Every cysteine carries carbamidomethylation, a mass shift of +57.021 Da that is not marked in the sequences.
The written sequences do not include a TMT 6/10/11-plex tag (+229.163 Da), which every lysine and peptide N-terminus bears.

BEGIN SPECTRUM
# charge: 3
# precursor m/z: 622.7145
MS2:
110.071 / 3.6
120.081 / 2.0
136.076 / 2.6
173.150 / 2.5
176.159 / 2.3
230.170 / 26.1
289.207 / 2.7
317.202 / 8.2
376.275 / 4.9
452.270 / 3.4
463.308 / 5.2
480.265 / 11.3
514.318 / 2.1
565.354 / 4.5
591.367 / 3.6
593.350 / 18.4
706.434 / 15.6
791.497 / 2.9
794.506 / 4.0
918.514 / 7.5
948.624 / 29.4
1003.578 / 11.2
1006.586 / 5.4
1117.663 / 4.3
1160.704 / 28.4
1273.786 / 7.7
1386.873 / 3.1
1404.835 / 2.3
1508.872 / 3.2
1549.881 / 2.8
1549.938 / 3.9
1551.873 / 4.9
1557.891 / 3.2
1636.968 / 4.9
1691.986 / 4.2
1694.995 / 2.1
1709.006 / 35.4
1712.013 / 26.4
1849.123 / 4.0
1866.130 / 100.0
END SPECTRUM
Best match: SYLLPDKQSK (high)
Mods: only the fixed ones
Formula: C77[13C]12H147N16[15N]3O23
Monoisotopic mass: 1865.1231 Da
Mass error: -0.8 ppm
Matched intensity: 68%
Backbone bonds with an ion: 8 of 9
Protein: Synaptotagmin-like protein 1 (SYTL1, Q8IYJ3)
Order taken from the database: P5-D6
Identified fragments: 136.076 is immonium Y, 230.170 is tag ion, 289.207 is a1, 317.202 is b1, 376.275 is y1, 452.270 is a2, 463.308 is y2, 480.265 is b2, 565.354 is a3, 591.367 is y3, 593.350 is b3, 706.434 is b4, 918.514 is b6, 948.624 is y4, 1160.704 is y6, 1273.786 is y7, 1386.873 is y8, 1549.938 is y9, 1866.130 is precursor

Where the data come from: Species sampled: Homo sapiens. Proteins were subjected to digestion with trypsin. The spectra were recorded on Q Exactive HF-X. Fragment m/z values are singly charged equivalents where a charge could be assigned, and as recorded otherwise.